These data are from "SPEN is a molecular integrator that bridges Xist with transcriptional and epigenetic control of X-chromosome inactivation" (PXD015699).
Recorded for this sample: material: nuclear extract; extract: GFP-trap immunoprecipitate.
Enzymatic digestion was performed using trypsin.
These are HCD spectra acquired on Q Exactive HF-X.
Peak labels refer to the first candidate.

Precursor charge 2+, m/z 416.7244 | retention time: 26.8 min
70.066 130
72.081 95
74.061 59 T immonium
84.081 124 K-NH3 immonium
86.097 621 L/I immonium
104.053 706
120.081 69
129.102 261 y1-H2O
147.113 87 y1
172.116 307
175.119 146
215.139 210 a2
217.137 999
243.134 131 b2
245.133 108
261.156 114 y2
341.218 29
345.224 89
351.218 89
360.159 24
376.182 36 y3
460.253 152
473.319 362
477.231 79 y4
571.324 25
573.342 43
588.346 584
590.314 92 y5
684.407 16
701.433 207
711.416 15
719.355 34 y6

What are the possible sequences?
LEITDNK (confidence 99%)

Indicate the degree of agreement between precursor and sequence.
The computed m/z is 416.7242; the error is therefore +0.5 ppm.

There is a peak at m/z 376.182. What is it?
What appears at m/z 376.182 is y3, namely the last 3 residues (DNK), charge 1+.

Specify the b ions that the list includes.
b2.